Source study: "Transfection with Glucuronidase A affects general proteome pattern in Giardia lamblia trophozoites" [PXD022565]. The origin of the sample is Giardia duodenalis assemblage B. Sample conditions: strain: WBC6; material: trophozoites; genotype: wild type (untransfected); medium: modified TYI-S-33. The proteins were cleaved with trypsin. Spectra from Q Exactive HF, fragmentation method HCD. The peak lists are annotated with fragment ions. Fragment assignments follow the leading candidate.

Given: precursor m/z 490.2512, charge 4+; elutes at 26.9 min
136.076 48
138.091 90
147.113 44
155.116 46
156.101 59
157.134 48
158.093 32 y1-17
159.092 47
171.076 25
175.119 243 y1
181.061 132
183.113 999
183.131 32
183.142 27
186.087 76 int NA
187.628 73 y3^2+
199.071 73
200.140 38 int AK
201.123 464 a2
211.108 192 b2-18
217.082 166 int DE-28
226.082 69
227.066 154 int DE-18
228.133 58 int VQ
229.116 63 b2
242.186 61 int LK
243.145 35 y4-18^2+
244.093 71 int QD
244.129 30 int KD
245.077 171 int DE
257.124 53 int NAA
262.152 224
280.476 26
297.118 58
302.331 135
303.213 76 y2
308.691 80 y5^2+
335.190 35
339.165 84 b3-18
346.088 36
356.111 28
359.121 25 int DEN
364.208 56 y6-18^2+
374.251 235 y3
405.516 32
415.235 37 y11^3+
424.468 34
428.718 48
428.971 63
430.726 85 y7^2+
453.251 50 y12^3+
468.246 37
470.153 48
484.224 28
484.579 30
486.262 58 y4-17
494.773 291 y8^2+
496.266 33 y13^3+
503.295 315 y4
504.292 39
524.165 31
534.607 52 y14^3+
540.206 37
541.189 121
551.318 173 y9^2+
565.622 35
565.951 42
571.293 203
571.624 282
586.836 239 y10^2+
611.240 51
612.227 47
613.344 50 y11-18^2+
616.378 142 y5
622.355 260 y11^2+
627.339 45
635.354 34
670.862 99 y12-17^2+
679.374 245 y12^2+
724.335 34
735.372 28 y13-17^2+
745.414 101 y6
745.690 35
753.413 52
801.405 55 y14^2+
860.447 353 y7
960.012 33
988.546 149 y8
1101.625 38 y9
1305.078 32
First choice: EVQDENAALKDELEAKR - 99%
Modifications: none
Chemical formula: C81H136N24O32
Calculated monoisotopic mass: 1956.9752 Da
Bonds covered: 15 of 16
Precursor neutral mass: 1956.976 Da
Residues whose order the peaks leave open: E1-V2